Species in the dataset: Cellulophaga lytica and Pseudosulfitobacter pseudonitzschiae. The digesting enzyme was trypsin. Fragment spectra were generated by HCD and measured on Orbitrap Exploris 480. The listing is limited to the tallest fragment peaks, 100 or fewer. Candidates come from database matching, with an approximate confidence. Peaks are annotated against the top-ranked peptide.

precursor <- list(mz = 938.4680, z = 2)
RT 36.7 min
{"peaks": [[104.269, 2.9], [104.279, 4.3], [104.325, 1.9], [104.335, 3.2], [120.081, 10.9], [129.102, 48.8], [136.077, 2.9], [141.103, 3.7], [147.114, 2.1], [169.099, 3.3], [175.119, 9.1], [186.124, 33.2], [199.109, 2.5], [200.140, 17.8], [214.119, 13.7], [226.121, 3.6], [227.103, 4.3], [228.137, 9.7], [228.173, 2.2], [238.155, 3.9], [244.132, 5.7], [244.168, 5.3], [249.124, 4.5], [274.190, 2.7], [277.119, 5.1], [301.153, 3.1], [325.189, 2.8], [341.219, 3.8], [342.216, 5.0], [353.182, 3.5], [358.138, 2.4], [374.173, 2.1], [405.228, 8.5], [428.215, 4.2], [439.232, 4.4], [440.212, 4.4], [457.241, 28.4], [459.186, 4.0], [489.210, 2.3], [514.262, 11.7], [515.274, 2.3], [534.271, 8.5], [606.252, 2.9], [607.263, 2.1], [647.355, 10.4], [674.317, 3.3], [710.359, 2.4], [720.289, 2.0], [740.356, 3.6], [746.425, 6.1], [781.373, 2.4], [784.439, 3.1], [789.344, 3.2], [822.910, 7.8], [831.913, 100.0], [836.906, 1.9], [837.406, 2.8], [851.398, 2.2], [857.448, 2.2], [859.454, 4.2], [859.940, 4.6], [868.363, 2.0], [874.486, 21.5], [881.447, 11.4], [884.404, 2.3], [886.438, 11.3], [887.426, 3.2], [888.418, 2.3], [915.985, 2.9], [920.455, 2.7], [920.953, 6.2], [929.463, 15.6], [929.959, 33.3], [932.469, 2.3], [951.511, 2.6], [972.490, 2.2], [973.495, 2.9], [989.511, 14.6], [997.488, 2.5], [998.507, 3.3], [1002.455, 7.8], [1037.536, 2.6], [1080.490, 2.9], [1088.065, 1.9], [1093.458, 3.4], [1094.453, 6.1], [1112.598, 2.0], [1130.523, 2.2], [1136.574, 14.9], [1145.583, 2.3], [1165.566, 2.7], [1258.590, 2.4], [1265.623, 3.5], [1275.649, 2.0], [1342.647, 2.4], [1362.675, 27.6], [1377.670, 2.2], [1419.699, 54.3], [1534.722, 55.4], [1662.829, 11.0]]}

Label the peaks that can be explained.
y1+ at 175.119, y2+ at 274.190, y3+ at 405.228, y4+ at 534.271, y5+ at 647.355, y6+ at 746.425, y7+ at 874.486, y8+ at 989.511, y9+ at 1136.574, y10+ at 1265.623, y11+ at 1362.675, y12+ at 1419.699, y13+ at 1534.722, y14+ at 1662.829, y14++ at 831.913, y15++ at 881.447, b2+ at 214.119, b3+ at 342.216, b4+ at 457.241, b5+ at 514.262, b7+ at 740.356, b8+ at 887.426, b9+ at 1002.455, y8-NH3+ at 972.490, y14-H2O++ at 822.910, b3-NH3+ at 325.189, b4-H2O+ at 439.232, b4-NH3+ at 440.212, a2+ at 186.124, precursor-H2O++ at 929.463, precursor-NH3++ at 929.959, int(PE-CO) at 199.109, int(QV-CO) at 200.140, int(PE) at 227.103, int(QV) at 228.137, int(VK) at 228.173, int(KD) at 244.132, int(EF-CO) at 249.124, int(EF) at 277.119, int(KDG) at 301.153, int(QVL) at 341.219, int(PEF) at 374.173, imm. F at 120.081

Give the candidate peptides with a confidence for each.
NVKDGPEFDQVLEMVR [very high, 99%]

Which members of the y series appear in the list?
y1, y2, y3, y4, y5, y6, y7, y8, y9, y10, y11, y12, y13, y14 and y15.

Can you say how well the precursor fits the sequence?
theoretical_mz=938.4671; error=+1.0 ppm.

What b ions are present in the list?
b2, b3, b4, b5, b7, b8 and b9.

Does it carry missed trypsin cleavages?
1, located after K3.